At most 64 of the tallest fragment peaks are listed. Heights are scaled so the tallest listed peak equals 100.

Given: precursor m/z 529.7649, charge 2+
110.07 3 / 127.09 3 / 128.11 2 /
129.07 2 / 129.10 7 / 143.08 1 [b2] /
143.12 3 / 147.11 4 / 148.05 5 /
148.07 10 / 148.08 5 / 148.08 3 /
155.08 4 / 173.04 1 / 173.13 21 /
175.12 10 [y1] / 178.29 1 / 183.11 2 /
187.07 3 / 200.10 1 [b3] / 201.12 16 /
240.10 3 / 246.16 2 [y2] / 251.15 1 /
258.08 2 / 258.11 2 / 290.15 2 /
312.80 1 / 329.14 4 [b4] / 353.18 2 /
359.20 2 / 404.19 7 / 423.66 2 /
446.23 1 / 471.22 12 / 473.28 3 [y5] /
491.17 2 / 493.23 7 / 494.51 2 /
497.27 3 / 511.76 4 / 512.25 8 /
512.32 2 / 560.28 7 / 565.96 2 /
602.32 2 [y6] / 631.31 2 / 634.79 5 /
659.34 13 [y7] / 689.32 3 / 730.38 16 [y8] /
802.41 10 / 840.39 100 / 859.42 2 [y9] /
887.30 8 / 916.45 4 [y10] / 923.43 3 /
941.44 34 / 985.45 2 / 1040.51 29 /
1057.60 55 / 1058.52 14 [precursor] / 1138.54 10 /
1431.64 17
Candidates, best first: {"AAGEAGEAGVAR": "90%"}
PTMs: none
Molecular formula: C42H71N15O17
Calculated monoisotopic mass: 1057.5152 Da
Precursor mass error: +0.0 ppm
Share of listed intensity explained: 14%
Cleavages seen: 8 of 11
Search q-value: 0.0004
Protein: Splicing factor ESS-2 homolog (Ess2, O70279)
Location: 24-35
Neutral mass: 1057.515 Da
Stretches of unproven order: A8-V10

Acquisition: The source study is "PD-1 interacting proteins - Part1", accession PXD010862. The origin of the sample is Mus musculus. Recorded for this sample: material: CD4+ effector T cells; extract: Strep-Tactin affinity purification of PD-1 complexes. Digestion of the proteins employed trypsin. Acquired on Orbitrap Fusion Lumos. Fragments with a clear isotope pattern were recalculated as singly charged ions.